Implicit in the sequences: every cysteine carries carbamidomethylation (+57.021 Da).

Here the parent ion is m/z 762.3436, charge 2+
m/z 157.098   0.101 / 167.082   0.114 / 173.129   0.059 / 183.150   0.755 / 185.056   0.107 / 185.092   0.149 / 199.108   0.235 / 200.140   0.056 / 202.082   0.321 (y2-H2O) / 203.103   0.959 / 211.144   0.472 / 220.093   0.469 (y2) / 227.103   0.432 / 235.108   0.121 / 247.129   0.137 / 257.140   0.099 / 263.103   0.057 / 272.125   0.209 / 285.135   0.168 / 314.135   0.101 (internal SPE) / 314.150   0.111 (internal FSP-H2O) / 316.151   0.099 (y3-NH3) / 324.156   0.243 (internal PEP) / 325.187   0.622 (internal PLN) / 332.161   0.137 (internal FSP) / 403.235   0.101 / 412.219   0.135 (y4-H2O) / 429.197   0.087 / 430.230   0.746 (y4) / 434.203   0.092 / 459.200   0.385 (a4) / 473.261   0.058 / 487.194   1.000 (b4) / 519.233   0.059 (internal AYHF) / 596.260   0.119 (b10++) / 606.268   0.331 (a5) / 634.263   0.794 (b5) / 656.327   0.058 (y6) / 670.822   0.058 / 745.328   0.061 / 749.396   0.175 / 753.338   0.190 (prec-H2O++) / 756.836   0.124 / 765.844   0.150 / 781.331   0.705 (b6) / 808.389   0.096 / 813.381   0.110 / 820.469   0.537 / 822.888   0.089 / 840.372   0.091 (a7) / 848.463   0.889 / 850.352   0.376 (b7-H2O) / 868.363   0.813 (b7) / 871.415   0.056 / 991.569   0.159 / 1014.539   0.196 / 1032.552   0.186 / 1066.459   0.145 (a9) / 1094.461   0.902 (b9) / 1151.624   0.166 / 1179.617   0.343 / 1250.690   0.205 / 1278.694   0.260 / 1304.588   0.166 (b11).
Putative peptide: DAYHFFSPEPLNS
Assignment confidence: very strong
Matched intensity: 52%
Backbone bonds with an ion: 7 of 12
Source protein: Membrane-spanning 4-domains subfamily A member 6D (Ms4a6d, Q99N07)
Species: Mus musculus
Observed mass: 1522.673 Da
Residues the ladder does not order: D1-H4, P8-E9, N12-S13

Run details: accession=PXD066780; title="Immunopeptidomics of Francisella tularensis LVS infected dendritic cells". Digestion enzyme: none used. Acquisition was done on Q Exactive.